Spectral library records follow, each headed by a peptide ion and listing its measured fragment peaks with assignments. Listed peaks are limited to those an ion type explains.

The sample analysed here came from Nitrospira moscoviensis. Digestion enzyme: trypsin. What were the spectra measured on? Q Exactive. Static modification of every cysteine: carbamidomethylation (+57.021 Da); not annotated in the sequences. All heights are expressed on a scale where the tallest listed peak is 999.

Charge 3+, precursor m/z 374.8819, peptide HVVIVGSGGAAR
86.097 782 Imm-L/I
110.071 606 Imm-H
117.065 98 int GS-CO
145.060 114 int GS
158.092 132 y1-NH3
175.118 999 y1
209.139 248 a2
229.129 86 y2-NH3
237.133 457 b2
246.155 159 y2
250.633 62 y6-H2O²⁺
279.143 74 y7-H2O²⁺
300.165 53 y3-NH3
317.193 133 y3
318.190 312 b3-H2O
336.201 525 b3
421.289 113 a4
431.231 376 y5
449.286 440 b4
518.266 116 y6
557.276 159 y7-H2O
575.287 252 y7
Estimated probability: 99%

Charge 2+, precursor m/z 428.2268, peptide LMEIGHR
86.097 999 Imm-L/I
102.054 41 Imm-E
104.053 83 Imm-M
110.071 351 Imm-H
112.087 55 Imm-R-NH3
175.118 356 y1
217.135 237 a2
245.129 49 b2
297.156 74 y5-H2O²⁺
369.197 103 y3
482.275 176 y4
611.322 203 y5
Estimated probability: 90%

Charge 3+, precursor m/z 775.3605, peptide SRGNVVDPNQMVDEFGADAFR
175.118 161 y1
212.102 157 int PN
322.185 146 y2
340.160 183 int PNQ
393.223 421 y3
514.271 176 b5
534.265 316 b10²⁺
613.336 304 b6
636.312 247 y6
728.363 999 b7
783.374 237 y7
912.412 263 y8
1027.447 452 y9
1067.513 189 b10
1126.514 364 y10
1257.555 188 y11
Estimated probability: 99%

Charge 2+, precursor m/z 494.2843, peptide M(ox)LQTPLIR
70.065 595 Imm-P
74.060 413 Imm-T
84.045 245 Imm-Q-NH3
86.097 999 Imm-L/I
101.071 187 Imm-Q
104.053 133 Imm-M
158.092 111 y1-NH3
175.118 445 y1
233.130 759 a2
249.673 67 y4²⁺
261.126 174 b2
288.201 61 y2
325.186 135 b3-CH4SO
389.185 109 b3
481.310 90 y4-NH3
498.338 449 y4
599.383 340 y5
710.414 119 y6-NH3
727.443 416 y6
840.523 75 y7
Estimated probability: 99%

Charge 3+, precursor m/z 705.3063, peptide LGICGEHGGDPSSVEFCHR
157.096 91 int PS-CO
158.091 50 y1-NH3
167.080 62 int PS-H2O
171.112 172 b2
175.118 484 y1
185.091 78 int PS
195.087 67 int HG
218.058 51 int CG
274.120 47 int IC
284.194 50 b3
295.151 62 y2-NH3
310.140 104 y4²⁺
312.176 227 y2
324.128 61 int GEH
331.142 67 int GIC
347.100 91 int CGE
365.656 125 y5-H2O²⁺
367.134 291 int HGGD
424.196 59 y6²⁺
467.710 50 y7²⁺
472.206 309 y3
484.157 91 int CGEH
498.709 63 b10²⁺
559.756 99 y9²⁺
619.273 746 y4
730.299 82 y5-H2O
739.353 57 a7
742.812 140 y13²⁺
748.315 999 y5
767.344 103 b7
835.855 73 y15²⁺
847.383 350 y6
915.863 104 y16²⁺
934.414 443 y7
978.407 64 b10-H2O
996.412 492 b10
1000.915 119 y18²⁺
1021.444 219 y8
1100.485 57 y9-H2O
1101.477 67 y9-NH3
1118.498 664 y9
1249.521 70 b13-H2O
1290.545 52 y11
1347.563 163 y12
Estimated probability: 99%

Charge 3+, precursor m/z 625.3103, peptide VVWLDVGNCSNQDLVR
133.042 102 Imm-C(cam)
159.091 611 Imm-W
171.148 999 a2
175.118 598 y1
199.143 867 b2
274.186 147 y2
387.270 283 y3
415.196 147 int WLD
502.294 181 y4
613.332 111 b5
630.358 169 y5
744.394 241 y6
831.431 306 y7
838.405 230 y14²⁺
991.453 92 y8
1162.527 141 y10
Estimated probability: 99%